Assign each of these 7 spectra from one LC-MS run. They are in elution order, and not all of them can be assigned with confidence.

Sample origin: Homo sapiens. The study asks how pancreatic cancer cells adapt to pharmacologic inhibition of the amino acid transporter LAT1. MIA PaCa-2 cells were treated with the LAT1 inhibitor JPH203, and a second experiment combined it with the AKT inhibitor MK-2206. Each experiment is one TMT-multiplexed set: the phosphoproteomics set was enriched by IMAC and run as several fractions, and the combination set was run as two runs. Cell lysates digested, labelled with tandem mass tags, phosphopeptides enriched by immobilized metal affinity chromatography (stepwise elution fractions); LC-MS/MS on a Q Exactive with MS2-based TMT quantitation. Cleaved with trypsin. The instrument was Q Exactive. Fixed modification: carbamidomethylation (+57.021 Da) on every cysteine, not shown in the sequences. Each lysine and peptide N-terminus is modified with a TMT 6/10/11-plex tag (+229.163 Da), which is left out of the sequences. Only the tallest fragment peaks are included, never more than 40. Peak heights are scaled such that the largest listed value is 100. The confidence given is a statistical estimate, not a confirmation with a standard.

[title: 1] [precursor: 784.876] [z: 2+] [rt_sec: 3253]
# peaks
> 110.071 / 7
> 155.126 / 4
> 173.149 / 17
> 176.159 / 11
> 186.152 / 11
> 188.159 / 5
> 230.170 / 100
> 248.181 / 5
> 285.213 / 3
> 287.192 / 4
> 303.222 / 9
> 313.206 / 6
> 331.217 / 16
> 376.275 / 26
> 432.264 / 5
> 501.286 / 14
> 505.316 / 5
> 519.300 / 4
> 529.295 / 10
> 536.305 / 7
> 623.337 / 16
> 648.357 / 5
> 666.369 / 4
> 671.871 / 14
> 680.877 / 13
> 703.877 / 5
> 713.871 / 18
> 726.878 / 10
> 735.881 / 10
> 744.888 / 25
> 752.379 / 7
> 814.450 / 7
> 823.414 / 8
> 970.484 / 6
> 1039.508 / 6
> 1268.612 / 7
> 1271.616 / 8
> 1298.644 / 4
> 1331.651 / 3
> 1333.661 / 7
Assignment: TTS[Phospho]FAESCK
Posterior probability: 99%
Residues whose order the peaks leave open: none
Marked peaks: 230.170 tag ion; 303.222 a1; 331.217 b1; 376.275 y1; 432.264 b2; 501.286 b3-H3PO4; 536.305 y2; 623.337 y3; 648.357 b4-H3PO4; 735.881 prec-H3PO4++; 752.379 y4; 823.414 y5; 970.484 y6; 1039.508 y7-H3PO4

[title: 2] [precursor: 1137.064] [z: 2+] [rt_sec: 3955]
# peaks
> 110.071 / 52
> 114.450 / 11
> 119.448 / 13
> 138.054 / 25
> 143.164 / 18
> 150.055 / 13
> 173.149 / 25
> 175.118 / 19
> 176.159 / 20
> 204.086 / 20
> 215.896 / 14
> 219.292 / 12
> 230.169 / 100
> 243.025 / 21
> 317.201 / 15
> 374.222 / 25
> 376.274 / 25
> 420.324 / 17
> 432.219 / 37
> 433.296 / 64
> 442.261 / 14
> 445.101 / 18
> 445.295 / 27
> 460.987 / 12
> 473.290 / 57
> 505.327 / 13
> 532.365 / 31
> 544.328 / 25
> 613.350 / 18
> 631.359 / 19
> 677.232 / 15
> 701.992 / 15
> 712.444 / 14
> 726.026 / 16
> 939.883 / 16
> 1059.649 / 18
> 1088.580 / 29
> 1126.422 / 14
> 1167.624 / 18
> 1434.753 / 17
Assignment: SGVASVES[Phospho]SSGEAFHVGK
Posterior probability: 30%
Other possibilities: SGVASVESSS[Phospho]GEAFHVGK (25%); SGVASVESS[Phospho]SGEAFHVGK (25%); SGVAS[Phospho]VESSSGEAFHVGK (5%)
The peaks do not settle the modification site.
Marked peaks under the best match: 110.071 H immonium; 230.169 tag ion; 317.201 b1; 374.222 b2; 376.274 y1; 433.296 y2; 445.295 a3; 473.290 b3; 532.365 y3; 544.328 b4; 613.350 b5-H2O; 631.359 b5

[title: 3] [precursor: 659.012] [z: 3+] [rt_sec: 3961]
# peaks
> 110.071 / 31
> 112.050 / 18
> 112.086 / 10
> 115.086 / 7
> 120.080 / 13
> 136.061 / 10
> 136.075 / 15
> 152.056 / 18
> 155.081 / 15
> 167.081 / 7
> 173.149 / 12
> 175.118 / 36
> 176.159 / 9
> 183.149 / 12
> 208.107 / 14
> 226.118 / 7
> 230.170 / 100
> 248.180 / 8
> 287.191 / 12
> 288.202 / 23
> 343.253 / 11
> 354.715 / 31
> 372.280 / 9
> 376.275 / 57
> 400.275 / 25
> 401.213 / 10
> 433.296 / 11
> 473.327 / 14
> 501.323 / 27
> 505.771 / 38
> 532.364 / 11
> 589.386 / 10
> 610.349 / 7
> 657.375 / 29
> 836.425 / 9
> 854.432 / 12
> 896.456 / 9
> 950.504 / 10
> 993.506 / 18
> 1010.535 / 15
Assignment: GLTSS[Phospho]PIPGLEGRPER
Posterior probability: 65%
Other possibilities: GLTS[Phospho]SPIPGLEGRPER (30%)
The peaks do not settle the modification site.
Marked peaks under the best match: 112.086 R-NH3 immonium; 175.118 y1; 230.170 tag ion; 287.191 b1; 372.280 a2; 400.275 b2; 401.213 y3; 473.327 a3; 501.323 b3; 505.771 y9++; 657.375 b5-H3PO4; 896.456 y8-NH3; 993.506 y9-NH3; 1010.535 y9

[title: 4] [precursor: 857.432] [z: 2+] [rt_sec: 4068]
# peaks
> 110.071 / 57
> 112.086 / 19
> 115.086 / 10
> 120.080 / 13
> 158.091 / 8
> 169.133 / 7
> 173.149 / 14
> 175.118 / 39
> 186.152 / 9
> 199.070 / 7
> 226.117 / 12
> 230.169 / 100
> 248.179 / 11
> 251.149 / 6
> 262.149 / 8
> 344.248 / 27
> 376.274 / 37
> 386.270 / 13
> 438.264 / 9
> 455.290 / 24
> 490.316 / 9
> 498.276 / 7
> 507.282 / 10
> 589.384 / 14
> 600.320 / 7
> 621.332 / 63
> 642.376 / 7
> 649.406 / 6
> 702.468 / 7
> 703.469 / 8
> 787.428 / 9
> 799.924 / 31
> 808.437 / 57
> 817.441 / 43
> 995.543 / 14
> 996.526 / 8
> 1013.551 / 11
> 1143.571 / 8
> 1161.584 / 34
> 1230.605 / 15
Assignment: RS[Phospho]PQLSDFGLER
Posterior probability: 90%
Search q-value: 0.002 | Cleavage: one end was not made by the enzyme | Residues whose order the peaks leave open: P3-D7, F8-E11
Marked peaks: 112.086 R-NH3 immonium; 120.080 F immonium; 158.091 y1-NH3; 175.118 y1; 230.169 tag ion; 386.270 b1; 455.290 b2-H3PO4; 498.276 b7-H3PO4++; 600.320 b9-H3PO4++; 621.332 y5; 808.437 prec-H3PO4++; 995.543 b7-H3PO4; 1143.571 y10-H2O; 1161.584 y10; 1230.605 y11-H3PO4

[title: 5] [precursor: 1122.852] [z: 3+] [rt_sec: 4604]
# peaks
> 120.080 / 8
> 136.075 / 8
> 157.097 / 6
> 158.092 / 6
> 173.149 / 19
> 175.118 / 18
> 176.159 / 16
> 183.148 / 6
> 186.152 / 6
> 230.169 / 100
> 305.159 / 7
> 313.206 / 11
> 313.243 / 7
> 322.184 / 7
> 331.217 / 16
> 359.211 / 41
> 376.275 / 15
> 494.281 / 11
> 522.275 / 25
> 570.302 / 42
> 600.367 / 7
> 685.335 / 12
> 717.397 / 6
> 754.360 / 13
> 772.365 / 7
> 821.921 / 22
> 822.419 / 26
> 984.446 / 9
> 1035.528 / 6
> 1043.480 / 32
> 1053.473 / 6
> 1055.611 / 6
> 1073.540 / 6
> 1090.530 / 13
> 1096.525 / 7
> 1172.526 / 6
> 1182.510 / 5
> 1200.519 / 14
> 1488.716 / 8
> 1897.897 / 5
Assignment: EYYS[Phospho]TESEPLTNGGQKPSSSDTFFR via the M+1 peak
Posterior probability: 85%
Other possibilities: EYYST[Phospho]ESEPLTN[Deamidated]GGQKPSSSDTFFR (10%)
Residues whose order the peaks leave open: S4-N12, G13-K16, P17-S19, S20-D21, T22-F23
Marked peaks under the best match: 120.080 F immonium; 136.075 Y immonium; 158.092 y1-NH3; 175.118 y1; 230.169 tag ion; 305.159 y2-NH3; 322.184 y2; 331.217 a1; 359.211 b1; 494.281 a2; 522.275 b2; 570.302 y4; 600.367 internal-GGQK; 685.335 b3; 754.360 b4-H3PO4; 772.365 y6; 821.921 y13++; 822.419 y13++ 13C; 984.446 b6-H3PO4; 1043.480 y9; 1090.530 y18-NH3++; 1200.519 b8-H3PO4

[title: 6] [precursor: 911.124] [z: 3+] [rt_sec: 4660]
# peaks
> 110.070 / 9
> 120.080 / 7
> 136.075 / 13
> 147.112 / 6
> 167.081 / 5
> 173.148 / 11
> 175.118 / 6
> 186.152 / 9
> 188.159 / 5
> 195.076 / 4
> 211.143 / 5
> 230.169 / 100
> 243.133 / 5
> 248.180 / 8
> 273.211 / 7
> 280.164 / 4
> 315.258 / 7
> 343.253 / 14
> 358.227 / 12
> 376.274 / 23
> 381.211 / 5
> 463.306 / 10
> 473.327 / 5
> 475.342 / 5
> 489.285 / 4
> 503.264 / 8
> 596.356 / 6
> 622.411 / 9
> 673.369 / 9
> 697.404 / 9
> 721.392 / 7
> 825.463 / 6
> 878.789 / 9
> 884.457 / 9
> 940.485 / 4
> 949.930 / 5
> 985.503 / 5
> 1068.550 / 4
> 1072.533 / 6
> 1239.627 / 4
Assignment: QPLEQN[Deamidated]QT[Phospho]ISPLSTYEESK
Posterior probability: 70%
Other possibilities: QPLEQNQTIS[Phospho]PLSTYEESK via the M+1 peak (15%)
Marked peaks under the best match: 136.075 Y immonium; 230.169 tag ion; 358.227 b1; 376.274 y1; 463.306 y2; 697.404 b4; 721.392 y4; 825.463 b5; 884.457 y5; 940.485 b6; 985.503 y6; 1068.550 b7; 1072.533 y7

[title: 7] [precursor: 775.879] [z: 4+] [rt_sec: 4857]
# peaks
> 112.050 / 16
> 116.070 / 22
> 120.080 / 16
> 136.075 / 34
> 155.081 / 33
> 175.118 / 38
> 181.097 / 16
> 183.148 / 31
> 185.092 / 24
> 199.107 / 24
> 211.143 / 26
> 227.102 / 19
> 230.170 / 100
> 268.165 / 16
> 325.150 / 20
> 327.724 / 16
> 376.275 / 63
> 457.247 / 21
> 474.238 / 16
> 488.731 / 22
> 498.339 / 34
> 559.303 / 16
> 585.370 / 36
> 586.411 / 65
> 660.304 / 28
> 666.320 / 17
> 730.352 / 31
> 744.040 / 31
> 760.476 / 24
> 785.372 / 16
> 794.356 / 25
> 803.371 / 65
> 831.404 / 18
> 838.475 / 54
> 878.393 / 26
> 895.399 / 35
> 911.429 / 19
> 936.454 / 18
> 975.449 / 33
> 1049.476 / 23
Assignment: AGSNEDPILAPSGT[Phospho]PPPTIPPDETFGGR via the M+1 peak
Posterior probability: 35%
Other possibilities: AGSNEDPILAPSGTPPPT[Phospho]IPPDETFGGR via the M+1 peak (15%); AGSNEDPILAPS[Phospho]GTPPPTIPPDETFGGR via the M+1 peak (10%)
The peaks do not settle the modification site.
Marked peaks under the best match: 120.080 F immonium; 175.118 y1; 230.170 tag ion; 325.150 y6-NH3++; 559.303 b4; 666.320 y6; 803.371 b6; 878.393 y8; 975.449 y9